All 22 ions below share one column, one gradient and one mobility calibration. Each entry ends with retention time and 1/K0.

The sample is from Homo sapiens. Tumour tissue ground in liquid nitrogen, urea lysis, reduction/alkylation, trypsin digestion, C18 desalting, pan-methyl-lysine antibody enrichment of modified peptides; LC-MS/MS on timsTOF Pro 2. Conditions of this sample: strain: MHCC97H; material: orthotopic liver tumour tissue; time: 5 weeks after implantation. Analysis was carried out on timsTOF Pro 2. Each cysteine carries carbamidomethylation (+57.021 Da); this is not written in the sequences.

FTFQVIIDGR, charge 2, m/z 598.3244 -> 1/K0 0.889, RT 49.9 min
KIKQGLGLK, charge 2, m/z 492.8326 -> 1/K0 0.871, RT 9.7 min
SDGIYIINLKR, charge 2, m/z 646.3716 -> 1/K0 0.961, RT 38.1 min
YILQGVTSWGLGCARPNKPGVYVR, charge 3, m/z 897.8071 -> 1/K0 1.065, RT 44.0 min
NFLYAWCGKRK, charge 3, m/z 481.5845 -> 1/K0 0.761, RT 29.0 min
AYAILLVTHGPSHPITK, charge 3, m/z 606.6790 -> 1/K0 0.879, RT 33.6 min
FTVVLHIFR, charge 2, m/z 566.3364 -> 1/K0 0.923, RT 46.7 min
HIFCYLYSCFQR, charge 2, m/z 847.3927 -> 1/K0 1.076, RT 44.7 min
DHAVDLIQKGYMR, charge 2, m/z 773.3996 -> 1/K0 1.057, RT 26.4 min
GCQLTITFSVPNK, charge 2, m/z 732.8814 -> 1/K0 0.964, RT 42.4 min
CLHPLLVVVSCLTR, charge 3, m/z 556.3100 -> 1/K0 0.809, RT 52.6 min
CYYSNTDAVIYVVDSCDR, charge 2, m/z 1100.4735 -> 1/K0 1.197, RT 44.9 min
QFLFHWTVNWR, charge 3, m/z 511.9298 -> 1/K0 0.820, RT 52.0 min
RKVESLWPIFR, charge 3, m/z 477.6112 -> 1/K0 0.816, RT 41.8 min
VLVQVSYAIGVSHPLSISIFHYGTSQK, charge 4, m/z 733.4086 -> 1/K0 1.006, RT 52.3 min
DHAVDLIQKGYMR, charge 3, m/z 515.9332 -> 1/K0 0.824, RT 26.4 min
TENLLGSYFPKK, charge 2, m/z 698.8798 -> 1/K0 0.990, RT 37.6 min
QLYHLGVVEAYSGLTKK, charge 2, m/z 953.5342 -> 1/K0 1.171, RT 36.5 min
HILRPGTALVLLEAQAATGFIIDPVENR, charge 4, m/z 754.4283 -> 1/K0 1.037, RT 58.7 min
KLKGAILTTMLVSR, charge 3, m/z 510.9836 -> 1/K0 0.778, RT 34.8 min
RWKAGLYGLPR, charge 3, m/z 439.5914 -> 1/K0 0.779, RT 26.8 min
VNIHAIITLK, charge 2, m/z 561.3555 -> 1/K0 0.932, RT 37.0 min